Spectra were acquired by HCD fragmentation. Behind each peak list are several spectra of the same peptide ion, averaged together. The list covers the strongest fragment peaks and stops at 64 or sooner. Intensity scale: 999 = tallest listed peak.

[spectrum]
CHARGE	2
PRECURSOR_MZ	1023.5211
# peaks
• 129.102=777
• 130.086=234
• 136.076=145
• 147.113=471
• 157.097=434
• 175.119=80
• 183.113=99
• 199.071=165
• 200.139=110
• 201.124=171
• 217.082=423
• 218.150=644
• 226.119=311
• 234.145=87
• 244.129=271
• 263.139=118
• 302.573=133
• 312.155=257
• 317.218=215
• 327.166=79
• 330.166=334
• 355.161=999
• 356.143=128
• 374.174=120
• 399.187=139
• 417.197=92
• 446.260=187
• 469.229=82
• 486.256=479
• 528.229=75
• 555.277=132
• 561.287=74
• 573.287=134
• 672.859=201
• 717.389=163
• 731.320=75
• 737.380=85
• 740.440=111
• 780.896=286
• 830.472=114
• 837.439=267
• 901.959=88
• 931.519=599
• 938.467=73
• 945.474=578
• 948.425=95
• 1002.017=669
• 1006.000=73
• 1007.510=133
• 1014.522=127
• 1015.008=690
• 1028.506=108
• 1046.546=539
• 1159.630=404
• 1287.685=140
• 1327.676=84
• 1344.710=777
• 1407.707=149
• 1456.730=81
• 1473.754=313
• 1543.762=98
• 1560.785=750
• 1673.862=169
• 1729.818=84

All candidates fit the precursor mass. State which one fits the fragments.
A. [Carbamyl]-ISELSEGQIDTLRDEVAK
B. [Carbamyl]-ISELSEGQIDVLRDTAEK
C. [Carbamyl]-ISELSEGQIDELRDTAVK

Candidate A, [Carbamyl]-ISELSEGQIDTLRDEVAK. Counting the matched b and y ions gives 26 for A, 20 for B and 21 for C.

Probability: 0.99
Marked peaks: 355.161 b3-H2O | 1344.710 y12 | 129.102 a1 | 1560.785 y14 | 1015.008 p-NH3(2+) | 218.150 y2 | 931.519 y8 | 945.474 y17(2+) | 1046.546 y9 | 486.256 b4 | 147.113 y1 | 157.097 b1 | 217.082 int(SE) | 1159.630 y10 | 330.166 int(SEL) | 1473.754 y13 | 226.119 b2-H2O | 780.896 y14(2+) | 244.129 b2 | 837.439 y15(2+) | 312.155 int(SEL-H2O) | 130.086 y1-NH3 | 317.218 y3 | 672.859 y12(2+) | 446.260 y4 | 201.124 y2-NH3 | 1673.862 y15 | 199.071 int(SE-H2O) | 717.389 y6 | 1287.685 y11 | 573.287 b5 | 555.277 b5-H2O | 1014.522 p-H2O(2+) | 830.472 y7 | 200.139 y2-H2O | 1543.762 y14-NH3 | 417.197 int(SELS) | 901.959 y16(2+) | 737.380 y13(2+) | 1327.676 y12-NH3 | 1729.818 b15 | 1456.730 y13-NH3 | 561.287 y5